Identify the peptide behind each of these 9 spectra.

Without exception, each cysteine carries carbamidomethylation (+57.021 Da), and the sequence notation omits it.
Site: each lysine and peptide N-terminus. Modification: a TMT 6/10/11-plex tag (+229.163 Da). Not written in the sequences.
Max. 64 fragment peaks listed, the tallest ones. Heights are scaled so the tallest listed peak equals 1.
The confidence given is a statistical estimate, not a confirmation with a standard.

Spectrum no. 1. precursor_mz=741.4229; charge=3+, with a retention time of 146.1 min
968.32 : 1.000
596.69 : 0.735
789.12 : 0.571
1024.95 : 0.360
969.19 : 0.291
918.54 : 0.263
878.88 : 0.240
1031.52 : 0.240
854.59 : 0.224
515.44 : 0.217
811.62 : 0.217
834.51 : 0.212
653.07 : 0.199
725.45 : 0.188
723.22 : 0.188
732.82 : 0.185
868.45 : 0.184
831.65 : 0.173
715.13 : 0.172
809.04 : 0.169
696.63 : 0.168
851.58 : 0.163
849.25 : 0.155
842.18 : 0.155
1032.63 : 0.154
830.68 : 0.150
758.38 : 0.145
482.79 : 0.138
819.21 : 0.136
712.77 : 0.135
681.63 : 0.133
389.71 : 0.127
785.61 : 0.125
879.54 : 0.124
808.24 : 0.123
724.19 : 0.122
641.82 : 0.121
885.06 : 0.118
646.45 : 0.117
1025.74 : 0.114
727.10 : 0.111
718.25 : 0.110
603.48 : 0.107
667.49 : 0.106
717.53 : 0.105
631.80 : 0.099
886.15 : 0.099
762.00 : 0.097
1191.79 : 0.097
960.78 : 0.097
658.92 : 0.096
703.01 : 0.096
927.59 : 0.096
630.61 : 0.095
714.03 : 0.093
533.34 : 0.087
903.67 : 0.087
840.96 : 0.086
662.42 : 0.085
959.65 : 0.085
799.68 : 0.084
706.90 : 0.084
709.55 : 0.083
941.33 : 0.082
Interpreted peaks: 515.44 = y4; 646.45 = y5; 717.53 = y6; 831.65 = y7; 918.54 = y8; 1031.52 = y9; 851.58 = b6; 1191.79 = b9; 596.69 = b9++; 653.07 = b10++; 696.63 = b11++; 789.12 = b13++; 854.59 = b14++; 968.32 = b16++; 1024.95 = b17++; 834.51 = b6-NH3; 1032.63 = y9 isotope
Likeliest peptide: ALDPPQLQVISNAMNLLR
Estimated probability: 90%
Elemental formula: C95[13C]4H169N26[15N]O28S
Calculated monoisotopic mass: 2221.2456 Da
Matched intensity: 45%

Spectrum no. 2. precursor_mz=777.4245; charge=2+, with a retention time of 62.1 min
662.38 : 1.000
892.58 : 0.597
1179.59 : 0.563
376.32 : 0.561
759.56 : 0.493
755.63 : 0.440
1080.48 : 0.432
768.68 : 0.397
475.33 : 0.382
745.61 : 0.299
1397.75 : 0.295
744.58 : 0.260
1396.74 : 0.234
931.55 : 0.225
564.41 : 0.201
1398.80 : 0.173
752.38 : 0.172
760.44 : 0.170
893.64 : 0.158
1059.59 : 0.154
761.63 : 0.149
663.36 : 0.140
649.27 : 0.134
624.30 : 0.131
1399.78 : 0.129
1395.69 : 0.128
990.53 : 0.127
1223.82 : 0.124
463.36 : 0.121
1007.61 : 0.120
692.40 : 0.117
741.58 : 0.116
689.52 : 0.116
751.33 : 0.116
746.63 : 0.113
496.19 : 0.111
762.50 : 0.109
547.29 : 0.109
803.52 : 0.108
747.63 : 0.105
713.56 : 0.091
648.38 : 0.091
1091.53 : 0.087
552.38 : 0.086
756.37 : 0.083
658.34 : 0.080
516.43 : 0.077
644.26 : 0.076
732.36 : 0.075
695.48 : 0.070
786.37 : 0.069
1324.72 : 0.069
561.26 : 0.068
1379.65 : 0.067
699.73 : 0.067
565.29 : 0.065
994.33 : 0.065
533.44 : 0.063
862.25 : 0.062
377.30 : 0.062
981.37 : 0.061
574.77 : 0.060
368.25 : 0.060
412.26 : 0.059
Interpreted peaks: 376.32 = y1; 463.36 = y2; 564.41 = y3; 692.40 = y4; 892.58 = y6; 1007.61 = y7; 1223.82 = y9; 547.29 = b3; 662.38 = b4; 862.25 = b6; 990.53 = b7; 1091.53 = b8; 644.26 = b4-H2O; 768.68 = prec-H2O++; 377.30 = y1 isotope; 565.29 = y3 isotope; 663.36 = b4 isotope; 893.64 = y6 isotope
Likeliest peptide: TSEDISQTSK
Estimated probability: 99%
Elemental formula: C59[13C]8H114N14[15N]2O25
Calculated monoisotopic mass: 1552.8350 Da
Matched intensity: 36%

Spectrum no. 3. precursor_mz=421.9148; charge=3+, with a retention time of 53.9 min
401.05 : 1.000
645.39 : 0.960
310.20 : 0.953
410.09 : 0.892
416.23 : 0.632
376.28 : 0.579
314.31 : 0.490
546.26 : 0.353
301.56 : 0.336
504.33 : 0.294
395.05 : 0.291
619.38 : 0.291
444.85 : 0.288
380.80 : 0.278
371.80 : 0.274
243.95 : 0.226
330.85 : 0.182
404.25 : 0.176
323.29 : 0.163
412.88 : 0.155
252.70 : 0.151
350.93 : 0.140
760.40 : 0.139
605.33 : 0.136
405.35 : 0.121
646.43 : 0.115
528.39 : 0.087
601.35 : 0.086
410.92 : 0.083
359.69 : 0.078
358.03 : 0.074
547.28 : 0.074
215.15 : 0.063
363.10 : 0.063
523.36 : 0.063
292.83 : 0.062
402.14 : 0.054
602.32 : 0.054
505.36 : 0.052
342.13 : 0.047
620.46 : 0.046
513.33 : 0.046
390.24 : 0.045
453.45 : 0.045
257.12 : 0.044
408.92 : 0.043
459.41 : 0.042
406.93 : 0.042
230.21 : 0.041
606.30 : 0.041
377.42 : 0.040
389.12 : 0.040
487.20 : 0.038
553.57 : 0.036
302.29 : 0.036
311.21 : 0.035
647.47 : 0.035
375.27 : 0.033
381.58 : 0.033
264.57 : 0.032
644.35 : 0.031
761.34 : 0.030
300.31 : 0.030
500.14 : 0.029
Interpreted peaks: 376.28 = y1; 504.33 = y2; 252.70 = y2++; 619.38 = y3; 310.20 = y3++; 359.69 = y4++; 410.09 = y5++; 546.26 = b3; 645.39 = b4; 323.29 = b4++; 760.40 = b5; 380.80 = b5++; 601.35 = y3-H2O; 350.93 = y4-H2O++; 528.39 = b3-H2O; 314.31 = b4-H2O++; 371.80 = b5-H2O++; 444.85 = b6++ or y6-H2O++; 416.23 = prec-H2O+++; 377.42 = y1 isotope; 505.36 = y2 isotope; 547.28 = b3 isotope; 620.46 = y3 isotope; 646.43 = b4 isotope; 761.34 = b5 isotope
Likeliest peptide: QSTVDQK
Estimated probability: 99%
Elemental formula: C48[13C]8H96N12[15N]2O18
Calculated monoisotopic mass: 1262.7236 Da
Matched intensity: 65%

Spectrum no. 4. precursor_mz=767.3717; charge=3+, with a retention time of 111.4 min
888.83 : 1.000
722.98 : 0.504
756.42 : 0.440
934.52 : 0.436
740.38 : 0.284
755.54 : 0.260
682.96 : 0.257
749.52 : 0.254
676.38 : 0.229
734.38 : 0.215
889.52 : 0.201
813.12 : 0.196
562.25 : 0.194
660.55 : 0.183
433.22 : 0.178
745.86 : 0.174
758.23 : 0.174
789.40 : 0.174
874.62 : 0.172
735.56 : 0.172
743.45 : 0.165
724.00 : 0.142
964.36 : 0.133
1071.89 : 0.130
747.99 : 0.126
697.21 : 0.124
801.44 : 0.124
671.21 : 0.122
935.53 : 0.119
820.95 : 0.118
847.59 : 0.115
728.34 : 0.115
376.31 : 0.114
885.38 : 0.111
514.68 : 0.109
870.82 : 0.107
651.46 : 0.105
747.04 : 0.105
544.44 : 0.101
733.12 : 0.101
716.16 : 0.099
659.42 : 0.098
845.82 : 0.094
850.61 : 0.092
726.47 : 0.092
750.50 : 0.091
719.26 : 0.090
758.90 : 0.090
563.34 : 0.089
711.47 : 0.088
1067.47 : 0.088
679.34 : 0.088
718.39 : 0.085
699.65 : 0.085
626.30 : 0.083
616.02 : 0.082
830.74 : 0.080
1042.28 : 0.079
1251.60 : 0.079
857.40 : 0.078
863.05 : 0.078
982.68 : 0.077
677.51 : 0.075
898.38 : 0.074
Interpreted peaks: 376.31 = y1; 433.22 = y2; 562.25 = y3; 676.38 = y4; 789.40 = y5; 1251.60 = b9; 626.30 = b9++; 682.96 = b10++; 756.42 = b11++; 934.52 = b14++; 563.34 = y3 isotope; 677.51 = y4 isotope
Likeliest peptide: MDSSVEEDELM(ox)LNEGK
Estimated probability: 90%
Elemental formula: C89[13C]8H160N20[15N]2O37S2
Calculated monoisotopic mass: 2299.0965 Da
Matched intensity: 23%

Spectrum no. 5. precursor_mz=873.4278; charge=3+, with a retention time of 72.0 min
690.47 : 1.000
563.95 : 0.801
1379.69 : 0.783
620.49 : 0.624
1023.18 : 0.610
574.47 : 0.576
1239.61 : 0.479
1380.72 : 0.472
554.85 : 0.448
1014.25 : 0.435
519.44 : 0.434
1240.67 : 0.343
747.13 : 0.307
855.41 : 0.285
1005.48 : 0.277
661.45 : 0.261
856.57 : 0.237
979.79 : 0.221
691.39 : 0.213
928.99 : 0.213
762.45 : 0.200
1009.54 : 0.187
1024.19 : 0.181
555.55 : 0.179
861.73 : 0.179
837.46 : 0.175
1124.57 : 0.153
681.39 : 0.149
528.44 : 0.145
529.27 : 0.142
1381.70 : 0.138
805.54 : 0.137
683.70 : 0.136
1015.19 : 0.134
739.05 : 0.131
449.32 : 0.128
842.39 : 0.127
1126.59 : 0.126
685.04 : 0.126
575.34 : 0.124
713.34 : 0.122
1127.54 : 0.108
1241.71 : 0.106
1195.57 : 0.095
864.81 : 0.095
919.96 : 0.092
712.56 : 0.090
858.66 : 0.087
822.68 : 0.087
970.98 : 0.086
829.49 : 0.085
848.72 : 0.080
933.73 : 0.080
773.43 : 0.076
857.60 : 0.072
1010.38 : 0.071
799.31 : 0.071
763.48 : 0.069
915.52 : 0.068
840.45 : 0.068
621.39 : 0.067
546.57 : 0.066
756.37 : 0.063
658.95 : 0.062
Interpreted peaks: 574.47 = y3; 661.45 = y4; 762.45 = y5; 1009.54 = y7; 1124.57 = y8; 1195.57 = y9; 1379.69 = y11; 690.47 = y11++; 747.13 = y12++; 861.73 = y15++; 449.32 = b6++; 528.44 = b8++; 1126.59 = b9; 563.95 = b9++; 1239.61 = b10; 620.49 = b10++; 712.56 = b12++; 805.54 = b14++; 928.99 = b16++; 979.79 = b17++; 1023.18 = b18++; 681.39 = y11-H2O++; 739.05 = b13-H2O++; 919.96 = b16-H2O++; 575.34 = y3 isotope; 763.48 = y5 isotope; 1010.38 = y7 isotope; 1127.54 = b9 isotope; 1240.67 = b10 isotope; 1380.72 = y11 isotope
Likeliest peptide: AHSENEGTALPSADSCTSPTK
Estimated probability: 99%
Elemental formula: C102[13C]8H178N28[15N]2O41S
Calculated monoisotopic mass: 2617.2696 Da
Matched intensity: 63%

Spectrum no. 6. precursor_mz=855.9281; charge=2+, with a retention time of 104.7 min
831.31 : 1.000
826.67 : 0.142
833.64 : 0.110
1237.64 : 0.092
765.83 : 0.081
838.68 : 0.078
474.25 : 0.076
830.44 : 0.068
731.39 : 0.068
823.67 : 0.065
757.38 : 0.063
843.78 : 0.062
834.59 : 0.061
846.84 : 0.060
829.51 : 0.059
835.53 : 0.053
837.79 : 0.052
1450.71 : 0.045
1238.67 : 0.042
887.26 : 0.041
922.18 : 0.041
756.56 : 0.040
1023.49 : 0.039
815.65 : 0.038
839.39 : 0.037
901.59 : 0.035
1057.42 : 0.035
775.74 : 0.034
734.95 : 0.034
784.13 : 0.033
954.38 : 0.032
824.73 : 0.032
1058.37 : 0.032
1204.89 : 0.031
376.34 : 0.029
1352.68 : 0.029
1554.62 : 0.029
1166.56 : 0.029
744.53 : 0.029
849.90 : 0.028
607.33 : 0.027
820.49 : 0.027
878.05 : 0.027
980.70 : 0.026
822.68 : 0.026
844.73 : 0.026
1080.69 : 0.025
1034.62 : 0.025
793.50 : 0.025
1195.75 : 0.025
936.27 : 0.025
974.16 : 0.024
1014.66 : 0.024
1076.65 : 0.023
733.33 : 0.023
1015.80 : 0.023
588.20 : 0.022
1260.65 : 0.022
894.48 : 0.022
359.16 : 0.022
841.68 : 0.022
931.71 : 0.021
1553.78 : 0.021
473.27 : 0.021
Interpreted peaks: 376.34 = y3; 1166.56 = y11; 1237.64 = y12; 1352.68 = y13; 474.25 = b2; 731.39 = b5; 830.44 = b6; 1260.65 = b10-H2O; 1238.67 = y12 isotope
Likeliest peptide: EDAGEVTFSLGNSR
Estimated probability: 90%
Elemental formula: C69[13C]4H116N19[15N]O27
Calculated monoisotopic mass: 1709.8423 Da
Matched intensity: 13%

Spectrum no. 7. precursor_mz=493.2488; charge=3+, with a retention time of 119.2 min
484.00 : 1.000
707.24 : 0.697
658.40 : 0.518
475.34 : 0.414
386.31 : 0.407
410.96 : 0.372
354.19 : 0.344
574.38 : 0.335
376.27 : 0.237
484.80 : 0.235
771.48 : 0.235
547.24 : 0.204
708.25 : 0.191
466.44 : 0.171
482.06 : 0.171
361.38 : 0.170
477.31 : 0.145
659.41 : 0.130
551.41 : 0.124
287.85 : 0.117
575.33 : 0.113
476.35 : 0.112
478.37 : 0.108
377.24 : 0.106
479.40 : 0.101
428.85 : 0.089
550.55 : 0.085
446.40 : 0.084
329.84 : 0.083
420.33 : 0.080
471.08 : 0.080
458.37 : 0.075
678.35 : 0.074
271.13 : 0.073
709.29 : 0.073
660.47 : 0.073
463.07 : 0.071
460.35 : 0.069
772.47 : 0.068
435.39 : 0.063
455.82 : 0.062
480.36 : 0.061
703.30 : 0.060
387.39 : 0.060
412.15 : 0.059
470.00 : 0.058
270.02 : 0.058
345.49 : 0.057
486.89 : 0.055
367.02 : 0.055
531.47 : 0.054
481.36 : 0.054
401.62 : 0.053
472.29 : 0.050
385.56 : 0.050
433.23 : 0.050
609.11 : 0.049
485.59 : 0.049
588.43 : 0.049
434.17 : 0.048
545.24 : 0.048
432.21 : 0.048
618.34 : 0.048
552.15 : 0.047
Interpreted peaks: 432.21 = y3; 547.24 = y4; 707.24 = y5; 354.19 = y5++; 410.96 = y6++; 545.24 = b2; 658.40 = b3; 771.48 = b4; 386.31 = b4++; 466.44 = b5++; 659.41 = b3 isotope; 708.25 = y5 isotope; 772.47 = b4 isotope
Likeliest peptide: WELICDQER
Estimated probability: 98%
Elemental formula: C61[13C]4H101N16[15N]O20S
Calculated monoisotopic mass: 1476.7234 Da
Matched intensity: 37%

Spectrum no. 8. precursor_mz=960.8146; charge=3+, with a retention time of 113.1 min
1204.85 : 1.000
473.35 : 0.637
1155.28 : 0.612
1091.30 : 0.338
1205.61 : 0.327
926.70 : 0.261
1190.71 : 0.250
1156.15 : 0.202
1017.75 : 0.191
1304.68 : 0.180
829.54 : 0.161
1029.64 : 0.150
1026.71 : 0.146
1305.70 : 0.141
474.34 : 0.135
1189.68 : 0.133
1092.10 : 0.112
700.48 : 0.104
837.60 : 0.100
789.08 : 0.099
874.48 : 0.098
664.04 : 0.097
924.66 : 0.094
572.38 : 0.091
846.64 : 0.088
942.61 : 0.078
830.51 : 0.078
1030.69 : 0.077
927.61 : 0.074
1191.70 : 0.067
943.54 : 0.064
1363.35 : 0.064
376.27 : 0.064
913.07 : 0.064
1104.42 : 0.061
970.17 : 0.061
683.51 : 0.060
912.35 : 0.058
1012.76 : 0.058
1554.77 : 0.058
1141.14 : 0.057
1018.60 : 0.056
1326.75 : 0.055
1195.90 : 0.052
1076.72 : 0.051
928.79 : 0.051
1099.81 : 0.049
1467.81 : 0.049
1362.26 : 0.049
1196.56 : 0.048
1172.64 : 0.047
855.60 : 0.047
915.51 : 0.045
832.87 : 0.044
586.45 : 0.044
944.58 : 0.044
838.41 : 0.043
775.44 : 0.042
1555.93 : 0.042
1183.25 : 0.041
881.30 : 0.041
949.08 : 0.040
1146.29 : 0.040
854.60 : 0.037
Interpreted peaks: 376.27 = y1; 473.35 = y2; 572.38 = y3; 700.48 = y4; 829.54 = y5; 942.61 = y6; 1029.64 = y7; 1326.75 = y9; 789.08 = y11++; 775.44 = b5; 874.48 = b6; 1304.68 = b10; 1467.81 = b11; 1554.77 = b12; 926.70 = b14++; 970.17 = b15++; 1026.71 = b16++; 1091.30 = b17++; 1155.28 = b18++; 1204.85 = b19++; 683.51 = y4-NH3; 924.66 = y6-H2O; 1017.75 = b16-H2O++; 664.04 = y9++ or y15-H2O+++; 837.60 = b13-H2O++ or y12-H2O++; 846.64 = y12++ or b13++; 1189.68 = y8 or b9; 474.34 = y2 isotope; 830.51 = y5 isotope; 1030.69 = y7 isotope; 1305.70 = b10 isotope; 1555.93 = b12 isotope
Likeliest peptide: GEEETVTTLDYSHCSLEQVPK
Estimated probability: 99%
Elemental formula: C118[13C]8H200N28[15N]2O44S
Calculated monoisotopic mass: 2879.4264 Da
Matched intensity: 70%

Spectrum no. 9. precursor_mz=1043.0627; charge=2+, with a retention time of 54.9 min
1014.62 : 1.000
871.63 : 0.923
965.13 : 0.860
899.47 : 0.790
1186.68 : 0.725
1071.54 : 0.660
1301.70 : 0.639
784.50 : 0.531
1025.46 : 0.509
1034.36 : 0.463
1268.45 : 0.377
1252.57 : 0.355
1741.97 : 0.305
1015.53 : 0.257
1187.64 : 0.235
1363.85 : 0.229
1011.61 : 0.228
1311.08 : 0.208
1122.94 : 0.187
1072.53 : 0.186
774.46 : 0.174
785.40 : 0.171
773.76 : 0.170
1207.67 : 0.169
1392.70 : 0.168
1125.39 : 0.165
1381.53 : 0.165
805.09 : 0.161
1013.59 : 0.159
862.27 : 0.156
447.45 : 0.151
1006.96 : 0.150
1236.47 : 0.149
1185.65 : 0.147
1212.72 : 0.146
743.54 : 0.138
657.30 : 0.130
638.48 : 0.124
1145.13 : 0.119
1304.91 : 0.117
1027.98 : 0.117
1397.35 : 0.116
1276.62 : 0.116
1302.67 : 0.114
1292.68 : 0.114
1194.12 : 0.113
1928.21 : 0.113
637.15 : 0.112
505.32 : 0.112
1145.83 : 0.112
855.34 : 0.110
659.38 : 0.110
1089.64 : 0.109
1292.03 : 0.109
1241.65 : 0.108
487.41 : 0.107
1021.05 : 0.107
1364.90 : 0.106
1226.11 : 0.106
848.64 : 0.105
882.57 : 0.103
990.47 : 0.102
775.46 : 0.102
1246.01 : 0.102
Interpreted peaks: 447.45 = y2; 784.50 = y5; 899.47 = y6; 1071.54 = y8; 1741.97 = y12; 1301.70 = b8; 882.57 = b4-NH3; 871.63 = y12++ or a4; 1014.62 = b5 or y7; 1186.68 = b7 or y9; 1034.36 = prec-H2O++; 785.40 = y5 isotope; 1072.53 = y8 isotope; 1302.67 = b8 isotope
Likeliest peptide: NPTKDGDDAHEAK
Estimated probability: 99%
Elemental formula: C80[13C]12H148N21[15N]3O30
Calculated monoisotopic mass: 2084.1107 Da
Matched intensity: 44%

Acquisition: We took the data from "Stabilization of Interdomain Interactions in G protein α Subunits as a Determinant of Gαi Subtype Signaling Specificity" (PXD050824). Source organism: Homo sapiens. The proteins had been digested by trypsin. Instrument = Orbitrap Fusion; fragmentation = CID. The fragment scans are low resolution (about ±0.5 m/z).